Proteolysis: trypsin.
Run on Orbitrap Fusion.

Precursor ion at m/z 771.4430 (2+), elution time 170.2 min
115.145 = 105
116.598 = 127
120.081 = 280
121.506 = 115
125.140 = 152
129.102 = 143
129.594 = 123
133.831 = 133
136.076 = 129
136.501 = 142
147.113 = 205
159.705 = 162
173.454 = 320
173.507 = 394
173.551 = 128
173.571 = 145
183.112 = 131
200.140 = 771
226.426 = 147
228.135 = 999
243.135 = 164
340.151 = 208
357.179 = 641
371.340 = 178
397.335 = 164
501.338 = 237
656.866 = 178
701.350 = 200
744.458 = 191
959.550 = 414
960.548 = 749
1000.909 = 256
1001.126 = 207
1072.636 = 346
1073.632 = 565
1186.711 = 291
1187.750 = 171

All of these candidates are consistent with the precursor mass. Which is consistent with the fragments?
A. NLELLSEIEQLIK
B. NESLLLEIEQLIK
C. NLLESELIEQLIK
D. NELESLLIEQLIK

A = NLELLSEIEQLIK.

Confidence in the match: high, 99%
Peak annotations: [(147.113, "y(1)"), (501.338, "y(4)"), (959.550, "y(8)"), (1072.636, "y(9)"), (228.135, "b(2)"), (357.179, "b(3)"), (129.102, "y(1)-H2O"), (340.151, "b(3)-NH3"), (200.140, "a(2)")]